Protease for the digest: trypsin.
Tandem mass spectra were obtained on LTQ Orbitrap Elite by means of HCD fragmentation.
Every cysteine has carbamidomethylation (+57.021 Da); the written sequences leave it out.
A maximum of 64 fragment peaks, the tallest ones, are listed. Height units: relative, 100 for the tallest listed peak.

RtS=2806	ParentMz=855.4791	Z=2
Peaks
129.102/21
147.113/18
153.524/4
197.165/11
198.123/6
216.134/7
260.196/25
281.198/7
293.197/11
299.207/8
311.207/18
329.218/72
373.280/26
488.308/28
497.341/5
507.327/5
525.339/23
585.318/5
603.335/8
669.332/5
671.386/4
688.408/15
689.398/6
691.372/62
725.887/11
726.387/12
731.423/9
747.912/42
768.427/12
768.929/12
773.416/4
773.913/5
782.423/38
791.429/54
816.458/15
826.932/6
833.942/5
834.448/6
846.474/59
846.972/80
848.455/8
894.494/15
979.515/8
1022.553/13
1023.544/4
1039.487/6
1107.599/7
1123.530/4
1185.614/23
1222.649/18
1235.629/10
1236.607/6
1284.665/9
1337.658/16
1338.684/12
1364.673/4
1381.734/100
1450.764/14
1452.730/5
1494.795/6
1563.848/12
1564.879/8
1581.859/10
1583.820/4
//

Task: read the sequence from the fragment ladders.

Taking the precursor at m/z 855.4791 with its charge of 2+, we get a neutral mass of 1708.944 Da.

From the C-terminus, the y series, with water plus one proton (19.018) as its origin:
y1 147.113: +128.095 = K
y2 260.196: +113.083 = L/I
y3 373.280: +113.084 = L/I
y4 488.308: +115.028 = D
y5 603.335: +115.027 = D
y6 731.423: +128.088 = K
y7 894.494: +163.071 = Y
y8 1022.553: +128.059 = Q
y9 1185.614: +163.061 = Y
y10 1284.665: +99.051 = V
y11 1381.734: +97.069 = P
y13 1581.859: +200.125 = a gap (could be L/I + S, or T + V, in either order)
Gap from the last y ion to MH+: 128.09 = K

b ions, from the N-terminus, starting at a proton (1.007):
b2 216.134: +215.127 = a gap (could be K + S, in either order)
b3 329.218: +113.084 = L/I
b5 525.339: +196.121 = a gap (could be P + V, in either order)
b6 688.408: +163.069 = Y
b7 816.458: +128.050 = Q
b8 979.515: +163.057 = Y
b10 1222.649: +243.134 = a gap (could be D + K, or R + S, in either order)
b11 1337.658: +115.009 = D
The last b ion falls 354.28 short of MH+ minus water, which corresponds to an unresolved gap

Across the two ladders, b 216.134 to the complement of y 1581.859: 87.03 = S

Peptide match KSLPVYQYKDDLLK; calc. mass 1708.940 Da. Telling L from I takes more than these masses.

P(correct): 99%
Ions assigned: 129.10 [y1-H2O+], 147.11 [y1+], 198.12 [b2-H2O+], 216.13 [b2+], 260.20 [y2+], 311.21 [b3-H2O+], 329.22 [b3+], 373.28 [y3+], 488.31 [y4+], 497.34 [a5+], 507.33 [b5-H2O+], 525.34 [b5+], 585.32 [y5-H2O+], 603.34 [y5+], 669.33 [b11++], 671.39 [b6-NH3+], 688.41 [b6+], 691.37 [y11++], 725.89 [b12++], 726.39 [b12++ 13C], 731.42 [y6+], 747.91 [y12++], 773.42 [b13-H2O++], 773.91 [b13-NH3++], 782.42 [b13++], 791.43 [y13++], 816.46 [b7+], 846.47 [precursor-H2O++], 846.97 [precursor-NH3++], 894.49 [y7+], 979.52 [b8+], 1022.55 [y8+], 1185.61 [y9+], 1222.65 [b10+], 1284.67 [y10+], 1337.66 [b11+], 1381.73 [y11+], 1450.76 [b12+], 1563.85 [b13+], 1581.86 [y13+]